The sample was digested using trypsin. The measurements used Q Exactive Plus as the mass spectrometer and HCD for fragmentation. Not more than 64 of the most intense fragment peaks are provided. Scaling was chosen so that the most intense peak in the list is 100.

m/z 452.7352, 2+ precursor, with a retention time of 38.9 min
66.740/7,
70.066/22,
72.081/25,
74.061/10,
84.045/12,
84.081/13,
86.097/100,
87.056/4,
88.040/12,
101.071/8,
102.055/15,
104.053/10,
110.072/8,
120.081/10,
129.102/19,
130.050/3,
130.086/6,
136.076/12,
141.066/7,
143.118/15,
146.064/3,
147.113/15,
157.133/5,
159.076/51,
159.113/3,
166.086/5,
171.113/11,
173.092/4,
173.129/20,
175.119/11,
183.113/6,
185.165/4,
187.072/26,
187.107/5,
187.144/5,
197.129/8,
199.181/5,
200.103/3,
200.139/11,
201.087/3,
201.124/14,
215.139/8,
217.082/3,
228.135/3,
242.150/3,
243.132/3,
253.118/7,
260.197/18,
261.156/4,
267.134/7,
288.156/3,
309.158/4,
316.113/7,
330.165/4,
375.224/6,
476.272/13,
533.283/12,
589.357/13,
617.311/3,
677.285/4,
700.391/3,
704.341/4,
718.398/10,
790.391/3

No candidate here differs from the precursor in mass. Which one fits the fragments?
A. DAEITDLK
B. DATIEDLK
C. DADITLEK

Option A.

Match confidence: 0.99
Fragment matches:
- T immonium, 74.061
- E-H2O immonium, 84.045
- K-NH3 immonium, 84.081
- L/I immonium, 86.097
- a1, 88.040
- E immonium, 102.055
- y1-H2O, 129.102
- y1-NH3, 130.086
- y1, 147.113
- a2, 159.076
- AE-CO internal, 173.092
- b2, 187.072
- IT-CO internal, 187.144
- IT-H2O internal, 197.129
- AE internal, 201.087
- IT internal, 215.139
- TD internal, 217.082
- EI internal, 243.132
- y2, 260.197
- b3, 316.113
- ITD internal, 330.165
- y3, 375.224
- y4, 476.272
- y5, 589.357
- y6-H2O, 700.391
- y6, 718.398